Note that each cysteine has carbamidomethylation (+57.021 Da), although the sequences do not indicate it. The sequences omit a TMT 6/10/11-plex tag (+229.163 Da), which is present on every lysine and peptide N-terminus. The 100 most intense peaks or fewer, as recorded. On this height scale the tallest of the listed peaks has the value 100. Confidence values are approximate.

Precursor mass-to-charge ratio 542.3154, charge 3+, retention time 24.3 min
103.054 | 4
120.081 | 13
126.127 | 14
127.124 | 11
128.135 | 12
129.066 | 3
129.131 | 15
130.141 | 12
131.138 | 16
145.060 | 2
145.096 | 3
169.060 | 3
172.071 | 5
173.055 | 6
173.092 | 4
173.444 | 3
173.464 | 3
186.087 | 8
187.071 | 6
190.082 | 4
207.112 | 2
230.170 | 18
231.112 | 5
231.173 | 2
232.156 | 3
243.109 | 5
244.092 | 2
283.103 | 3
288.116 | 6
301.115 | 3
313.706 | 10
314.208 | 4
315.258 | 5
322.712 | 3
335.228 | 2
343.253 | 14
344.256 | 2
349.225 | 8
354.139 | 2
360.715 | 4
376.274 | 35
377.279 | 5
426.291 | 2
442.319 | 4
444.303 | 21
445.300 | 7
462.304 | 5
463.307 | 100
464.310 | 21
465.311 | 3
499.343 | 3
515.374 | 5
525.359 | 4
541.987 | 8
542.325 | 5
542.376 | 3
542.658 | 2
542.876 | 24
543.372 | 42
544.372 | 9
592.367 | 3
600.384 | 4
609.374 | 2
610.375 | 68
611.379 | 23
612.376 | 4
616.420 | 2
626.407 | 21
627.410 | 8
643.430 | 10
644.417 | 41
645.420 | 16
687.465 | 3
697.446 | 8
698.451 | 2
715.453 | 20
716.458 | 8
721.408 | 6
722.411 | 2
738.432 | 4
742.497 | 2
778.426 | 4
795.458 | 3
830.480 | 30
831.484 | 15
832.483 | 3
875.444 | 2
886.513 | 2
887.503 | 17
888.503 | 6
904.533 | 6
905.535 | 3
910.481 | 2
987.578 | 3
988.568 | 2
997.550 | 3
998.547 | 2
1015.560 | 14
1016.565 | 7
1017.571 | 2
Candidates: {"ITVTADGQFSK": "99%"}
PTMs: only the fixed ones
Error: +0.4 ppm
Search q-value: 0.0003
What each peak is: {"120.081": "F immonium", "126.127": "tag reporter", "127.124": "tag reporter", "128.135": "tag reporter", "129.131": "tag reporter", "130.141": "tag reporter", "131.138": "tag reporter", "145.060": "int. DG-CO", "145.096": "int. TA-CO", "173.055": "int. DG", "173.092": "int. TA", "186.087": "int. GQ", "187.071": "int. AD", "230.170": "cleaved tag", "231.173": "cleaved tag M+1", "232.156": "y2^2+", "244.092": "int. ADG", "288.116": "int. TAD", "301.115": "int. DGQ", "315.258": "a1", "343.253": "b1", "344.256": "b1 M+1", "360.715": "y4-H2O^2+", "376.274": "y1", "377.279": "y1 M+1", "426.291": "b2-H2O", "444.303": "b2", "445.300": "y2-H2O", "463.307": "y2", "464.310": "y2 M+1", "465.311": "y2 M+2", "515.374": "a3", "525.359": "b3-H2O", "592.367": "y3-H2O", "610.375": "y3", "611.379": "y3 M+1", "616.420": "a4", "626.407": "b4-H2O", "627.410": "b4-H2O M+1", "644.417": "b4", "645.420": "b4 M+1", "697.446": "b5-H2O", "698.451": "b5-H2O M+1", "715.453": "b5", "716.458": "b5 M+1", "721.408": "y4-NH3", "722.411": "y4-NH3 M+1", "738.432": "y4", "778.426": "y5-NH3", "795.458": "y5", "830.480": "b6", "831.484": "b6 M+1", "832.483": "b6 M+2", "887.503": "b7", "888.503": "b7 M+1", "910.481": "y6", "997.550": "b8-H2O", "998.547": "b8-H2O M+1", "1015.560": "b8", "1016.565": "b8 M+1", "1017.571": "b8 M+2"}

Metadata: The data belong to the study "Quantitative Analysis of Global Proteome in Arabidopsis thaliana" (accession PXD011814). Biological source: Arabidopsis thaliana. Sample details: material: seedling. Cleaved with trypsin. Fragment spectra were generated by HCD and measured on Q Exactive.